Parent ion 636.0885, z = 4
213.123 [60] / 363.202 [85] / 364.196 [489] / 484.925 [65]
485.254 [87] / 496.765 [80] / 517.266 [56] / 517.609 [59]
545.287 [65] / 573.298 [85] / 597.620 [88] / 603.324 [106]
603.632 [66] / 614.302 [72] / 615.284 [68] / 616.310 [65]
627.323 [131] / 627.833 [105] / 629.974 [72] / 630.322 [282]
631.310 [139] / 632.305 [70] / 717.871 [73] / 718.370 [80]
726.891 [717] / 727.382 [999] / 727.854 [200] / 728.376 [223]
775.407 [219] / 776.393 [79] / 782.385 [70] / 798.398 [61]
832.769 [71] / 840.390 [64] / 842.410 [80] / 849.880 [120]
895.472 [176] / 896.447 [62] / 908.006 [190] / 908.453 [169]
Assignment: KPKVNPFRPGDSEPPPAPGAQRAQ (tentative, 60%)
Neutral mass: 2540.325 Da
Explained peaks:
213.123 [60] (unknown) / 363.202 [85] (int PPPA) / 364.196 [489] (y7^2+) / 484.925 [65] (b13^3+)
485.254 [87] (y4-NH3) / 496.765 [80] (y10^2+) / 517.266 [56] (b14^3+) / 517.609 [59] (unknown)
545.287 [65] (y11^2+) / 573.298 [85] (unknown) / 597.620 [88] (unknown) / 603.324 [106] (unknown)
603.632 [66] (unknown) / 614.302 [72] (unknown) / 615.284 [68] (unknown) / 616.310 [65] (unknown)
627.323 [131] (unknown) / 627.833 [105] (unknown) / 629.974 [72] (unknown) / 630.322 [282] (y6)
631.310 [139] (unknown) / 632.305 [70] (unknown) / 717.871 [73] (b13-H2O^2+) / 718.370 [80] (b13-NH3^2+)
726.891 [717] (b13^2+) / 727.382 [999] (y7) / 727.854 [200] (unknown) / 728.376 [223] (unknown)
775.407 [219] (b14^2+) / 776.393 [79] (unknown) / 782.385 [70] (unknown) / 798.398 [61] (unknown)
832.769 [71] (unknown) / 840.390 [64] (unknown) / 842.410 [80] (unknown) / 849.880 [120] (unknown)
895.472 [176] (y9) / 896.447 [62] (unknown) / 908.006 [190] (unknown) / 908.453 [169] (unknown)

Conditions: Species of origin: Homo sapiens. Proteolytic digestion was not part of the sample preparation. Instrument | Q Exactive HF.